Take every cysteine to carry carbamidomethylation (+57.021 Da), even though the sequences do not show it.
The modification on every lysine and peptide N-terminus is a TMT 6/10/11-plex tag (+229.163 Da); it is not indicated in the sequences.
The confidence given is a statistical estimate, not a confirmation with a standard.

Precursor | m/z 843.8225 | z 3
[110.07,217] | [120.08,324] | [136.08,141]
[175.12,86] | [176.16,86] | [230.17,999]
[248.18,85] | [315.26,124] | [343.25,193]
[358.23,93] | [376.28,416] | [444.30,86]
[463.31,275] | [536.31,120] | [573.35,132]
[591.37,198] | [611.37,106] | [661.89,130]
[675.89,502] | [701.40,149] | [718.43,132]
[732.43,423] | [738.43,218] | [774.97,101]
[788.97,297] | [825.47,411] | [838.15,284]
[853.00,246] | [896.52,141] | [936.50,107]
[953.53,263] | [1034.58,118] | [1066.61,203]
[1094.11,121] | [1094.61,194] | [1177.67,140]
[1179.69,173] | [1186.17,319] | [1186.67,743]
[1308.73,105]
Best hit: LTEQYKELLQSFQSK - very strong, 99%
Modifications: only the fixed ones
Formula: C107[13C]12H192N23[15N]3O33
Precursor mass error: -0.1 ppm
Matched intensity: 76%
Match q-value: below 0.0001
Protein match: Clusterin (Clu, Q06890)
Organism: Mus musculus
Measured neutral mass: 2528.446 Da
Annotated peaks: imm F 120.08, imm Y 136.08, intact tag 230.17, a1 315.26, b1 343.25, y1 376.28, b2 444.30, y2 463.31, b3 573.35, y3 591.37, b6++ 611.37, b7++ 675.89, b4 701.40, b8++ 732.43, y4 738.43, b9++ 788.97, y5 825.47, prec-NH3+++ 838.15, b10++ 853.00, b11++ 896.52, y6-NH3 936.50, y6 953.53, y13-H2O++ 1034.58, y7 1066.61, y14++ 1094.11, y14++ M+1 1094.61, y8 1179.69, y9 1308.73

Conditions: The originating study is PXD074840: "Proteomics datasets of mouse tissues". Material from Mus musculus was analysed. Experimental condition: strain: C57BL/6N; sex: male and female mixed in TMT set. Peptides were produced with trypsin as the protease. Note that the data were acquired on Orbitrap Exploris 240 with HCD fragmentation.